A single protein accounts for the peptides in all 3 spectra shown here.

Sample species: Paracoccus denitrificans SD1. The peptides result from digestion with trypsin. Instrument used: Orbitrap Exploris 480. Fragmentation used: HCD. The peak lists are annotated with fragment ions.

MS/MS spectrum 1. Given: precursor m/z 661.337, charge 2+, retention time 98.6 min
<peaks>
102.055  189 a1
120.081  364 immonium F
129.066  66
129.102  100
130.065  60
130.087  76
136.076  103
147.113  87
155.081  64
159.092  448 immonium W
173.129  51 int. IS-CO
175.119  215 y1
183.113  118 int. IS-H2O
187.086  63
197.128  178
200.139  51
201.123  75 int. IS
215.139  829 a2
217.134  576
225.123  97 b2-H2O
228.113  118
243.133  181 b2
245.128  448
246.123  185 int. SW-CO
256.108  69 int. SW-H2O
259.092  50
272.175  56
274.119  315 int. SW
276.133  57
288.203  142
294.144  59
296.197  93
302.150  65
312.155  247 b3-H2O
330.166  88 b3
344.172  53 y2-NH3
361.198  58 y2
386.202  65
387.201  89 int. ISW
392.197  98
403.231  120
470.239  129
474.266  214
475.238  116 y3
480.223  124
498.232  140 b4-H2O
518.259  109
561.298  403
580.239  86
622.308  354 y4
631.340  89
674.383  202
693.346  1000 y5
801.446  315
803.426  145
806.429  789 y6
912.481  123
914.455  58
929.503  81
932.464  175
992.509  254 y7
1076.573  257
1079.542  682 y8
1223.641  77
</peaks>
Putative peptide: EISWLAFNWR, probability 0.99

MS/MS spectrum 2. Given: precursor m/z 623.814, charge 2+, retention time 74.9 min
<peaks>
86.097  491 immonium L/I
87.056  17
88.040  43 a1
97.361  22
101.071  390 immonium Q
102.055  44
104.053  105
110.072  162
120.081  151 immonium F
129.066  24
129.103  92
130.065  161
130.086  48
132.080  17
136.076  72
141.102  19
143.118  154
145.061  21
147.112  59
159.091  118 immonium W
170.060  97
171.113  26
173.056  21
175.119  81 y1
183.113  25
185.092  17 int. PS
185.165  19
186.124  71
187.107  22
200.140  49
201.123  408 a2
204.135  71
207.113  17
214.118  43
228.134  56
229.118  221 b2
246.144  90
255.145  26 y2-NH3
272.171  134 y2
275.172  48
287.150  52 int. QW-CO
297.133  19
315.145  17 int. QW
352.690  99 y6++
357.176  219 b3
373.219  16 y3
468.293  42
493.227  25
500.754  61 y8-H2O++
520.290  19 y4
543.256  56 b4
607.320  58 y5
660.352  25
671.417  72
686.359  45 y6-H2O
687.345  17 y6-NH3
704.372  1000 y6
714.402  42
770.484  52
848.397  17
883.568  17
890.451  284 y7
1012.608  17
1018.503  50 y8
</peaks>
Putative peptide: DLQWPSFTPR, probability 0.99

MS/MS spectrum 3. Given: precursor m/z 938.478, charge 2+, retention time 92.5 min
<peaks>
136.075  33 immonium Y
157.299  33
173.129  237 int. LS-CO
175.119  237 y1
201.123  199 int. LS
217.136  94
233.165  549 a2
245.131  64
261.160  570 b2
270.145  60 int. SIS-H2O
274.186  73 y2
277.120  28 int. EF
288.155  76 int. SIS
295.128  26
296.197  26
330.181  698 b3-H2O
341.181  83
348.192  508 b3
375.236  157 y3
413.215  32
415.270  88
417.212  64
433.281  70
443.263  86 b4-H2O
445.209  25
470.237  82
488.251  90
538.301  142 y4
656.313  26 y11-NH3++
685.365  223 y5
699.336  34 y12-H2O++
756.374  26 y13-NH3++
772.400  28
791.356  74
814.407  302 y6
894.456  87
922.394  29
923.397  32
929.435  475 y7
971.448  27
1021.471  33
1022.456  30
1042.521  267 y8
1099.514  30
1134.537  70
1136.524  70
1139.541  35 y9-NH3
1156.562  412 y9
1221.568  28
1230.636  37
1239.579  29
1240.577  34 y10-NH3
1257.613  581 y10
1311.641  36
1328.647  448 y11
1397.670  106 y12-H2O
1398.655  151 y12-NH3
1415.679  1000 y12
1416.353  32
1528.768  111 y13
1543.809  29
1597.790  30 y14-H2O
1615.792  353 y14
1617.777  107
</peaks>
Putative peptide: FLSISATNLDEFYTVR, probability 0.99

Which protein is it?
Polyphosphate kinase (ppk, A1B1L3).

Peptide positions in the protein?
EISWLAFNWR (32-41), FLSISATNLDEFYTVR (59-74), DLQWPSFTPR (323-332).

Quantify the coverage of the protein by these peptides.
The coverage comes to 36 of 721 residues, or 5%.